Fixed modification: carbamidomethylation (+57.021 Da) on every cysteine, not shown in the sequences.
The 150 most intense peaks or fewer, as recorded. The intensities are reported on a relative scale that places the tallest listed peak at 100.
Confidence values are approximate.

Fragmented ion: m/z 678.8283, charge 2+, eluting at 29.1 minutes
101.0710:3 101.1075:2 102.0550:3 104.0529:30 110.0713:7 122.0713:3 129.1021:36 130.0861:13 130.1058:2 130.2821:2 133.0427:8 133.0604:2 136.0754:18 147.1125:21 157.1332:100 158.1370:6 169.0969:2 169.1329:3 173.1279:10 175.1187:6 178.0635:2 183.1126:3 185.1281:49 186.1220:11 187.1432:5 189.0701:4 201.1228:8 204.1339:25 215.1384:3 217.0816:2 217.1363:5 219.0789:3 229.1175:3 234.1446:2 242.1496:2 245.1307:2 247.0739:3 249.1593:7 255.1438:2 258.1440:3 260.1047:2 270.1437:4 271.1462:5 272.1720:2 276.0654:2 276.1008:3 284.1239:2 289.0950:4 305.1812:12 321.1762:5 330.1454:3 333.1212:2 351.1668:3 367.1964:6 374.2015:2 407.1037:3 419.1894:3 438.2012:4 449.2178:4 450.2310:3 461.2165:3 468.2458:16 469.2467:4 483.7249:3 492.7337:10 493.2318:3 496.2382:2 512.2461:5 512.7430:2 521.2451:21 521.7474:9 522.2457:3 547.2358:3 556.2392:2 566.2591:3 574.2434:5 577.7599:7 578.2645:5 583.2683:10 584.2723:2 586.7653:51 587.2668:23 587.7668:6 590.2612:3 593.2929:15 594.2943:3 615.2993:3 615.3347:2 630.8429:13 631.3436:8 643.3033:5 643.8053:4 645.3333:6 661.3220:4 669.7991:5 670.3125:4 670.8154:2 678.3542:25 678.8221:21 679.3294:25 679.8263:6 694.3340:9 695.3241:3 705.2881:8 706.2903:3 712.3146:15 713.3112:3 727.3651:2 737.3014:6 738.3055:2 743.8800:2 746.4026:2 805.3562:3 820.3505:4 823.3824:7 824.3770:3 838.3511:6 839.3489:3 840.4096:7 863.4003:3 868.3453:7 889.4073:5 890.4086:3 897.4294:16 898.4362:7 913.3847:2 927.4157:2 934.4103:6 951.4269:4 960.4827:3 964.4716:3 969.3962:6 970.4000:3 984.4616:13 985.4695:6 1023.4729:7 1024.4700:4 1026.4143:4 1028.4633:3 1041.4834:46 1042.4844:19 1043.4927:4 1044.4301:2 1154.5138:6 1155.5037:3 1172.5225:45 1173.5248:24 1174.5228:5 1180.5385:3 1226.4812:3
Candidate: AIMGSGKEDYTGK, 99%
PTMs: none | Chemical formula: C57H93N15O21S | Calculated mass: 1355.6391 Da | Share of listed intensity explained: 70% | Bonds covered: 12 of 12 | From protein: Spermine synthase (SMS, P52788) | Species: Homo sapiens | Measured neutral mass: 1355.642 Da | Residues the ladder does not order: none
Assigned peaks:
ion	m/z
y1	147.11
y2	204.13
y3	305.18
y4	468.25
y5	583.27
y6	712.31
y7	840.41
y8	897.43
y8^2	449.22
y9	984.46
y9^2	492.73
y10	1041.48
y10^2	521.25
y11	1172.52
y11^2	586.77
y12^2	643.30
b2	185.13
b7	645.33
b9	889.41
y1-H2O	129.10
y1-NH3	130.09
y2-H2O	186.12
y4-H2O	450.23
y7-NH3	823.38
y9-H2O^2	483.72
y10-H2O	1023.47
y11-H2O	1154.51
y11-H2O^2	577.76
a2	157.13
precursor-NH3^2	670.31
precursor^2	678.82
MG internal	189.07
IM-CO internal	217.14
IM internal	245.13
KE internal	258.14
MGS internal	276.10
MGSG internal	333.12
imm. K	101.11
imm. E	102.06
imm. M	104.05
imm. Y	136.08
y1-H2O 13C	130.11
a2 13C	158.14
y4 13C	469.25
y9^2 13C	493.23
y10^2 13C	521.75
y10^2 13C2	522.25
y11-H2O^2 13C	578.26
y5 13C	584.27
y11^2 13C	587.27
y11^2 13C2	587.77
y12^2 13C	643.81
precursor-NH3^2 13C	670.82
precursor^2 13C	679.33
precursor^2 13C2	679.83
b9 13C	890.41
y8 13C	898.44
y9 13C	985.47
y10-H2O 13C	1024.47
y10 13C	1042.48
y10 13C2	1043.49
y11 13C	1173.52
y11 13C2	1174.52

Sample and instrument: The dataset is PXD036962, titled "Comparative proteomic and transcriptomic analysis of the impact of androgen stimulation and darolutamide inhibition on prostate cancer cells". The material is from Homo sapiens. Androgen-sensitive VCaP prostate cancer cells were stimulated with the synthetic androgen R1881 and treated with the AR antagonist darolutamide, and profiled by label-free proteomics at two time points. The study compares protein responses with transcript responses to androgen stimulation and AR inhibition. Recorded for this sample: strain: VCaP; material: prostate cancer cell line. Digestion was done with trypsin. The measurements used Q Exactive Plus as the mass spectrometer and HCD for fragmentation.